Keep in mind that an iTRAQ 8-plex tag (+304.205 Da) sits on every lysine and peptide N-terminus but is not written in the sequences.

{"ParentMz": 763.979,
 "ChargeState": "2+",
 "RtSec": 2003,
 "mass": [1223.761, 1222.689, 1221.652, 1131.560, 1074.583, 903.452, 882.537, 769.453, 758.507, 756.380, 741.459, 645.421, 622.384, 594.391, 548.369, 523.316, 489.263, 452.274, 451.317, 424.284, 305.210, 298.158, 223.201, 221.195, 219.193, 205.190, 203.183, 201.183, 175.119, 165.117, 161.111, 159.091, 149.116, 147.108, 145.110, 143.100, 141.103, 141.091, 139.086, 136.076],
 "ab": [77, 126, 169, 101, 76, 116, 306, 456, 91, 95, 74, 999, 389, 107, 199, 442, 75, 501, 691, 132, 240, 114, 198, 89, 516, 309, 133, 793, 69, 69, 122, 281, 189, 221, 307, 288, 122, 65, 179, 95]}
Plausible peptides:
  FAVFLPPK, very high, 99%
Calculated mass: 1525.9482 Da
Matched intensity: 43%
Cleavages seen: 6 of 7
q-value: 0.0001
Source protein: S-formylglutathione hydrolase (A0A3Q1EC95)
Position in protein: 32-39
Taxon: Acanthochromis polyacanthus
Precursor neutral mass: 1525.943 Da
Order taken from the database: F1-A2
Annotation: 645.42 = y3; 451.32 = y1; 769.45 = b4; 523.32 = b2; 622.38 = b3; 882.54 = b5; 305.21 = whole tag; 548.37 = y2; 424.28 = a1; 594.39 = a3; 758.51 = y4; 741.46 = a4

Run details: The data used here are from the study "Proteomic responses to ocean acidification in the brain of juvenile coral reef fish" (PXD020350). The sample analysed here came from Acanthochromis polyacanthus. The sample: material: whole brain; time: juvenile, 5 weeks old; extract: protein, tryptic peptides, SCX fractionated; mixed channels: control and elevated CO2 (short-term, long-term, inter-generational) for sensitive and tolerant parental phenotypes. Digested with trypsin. Recorded on Q Exactive HF.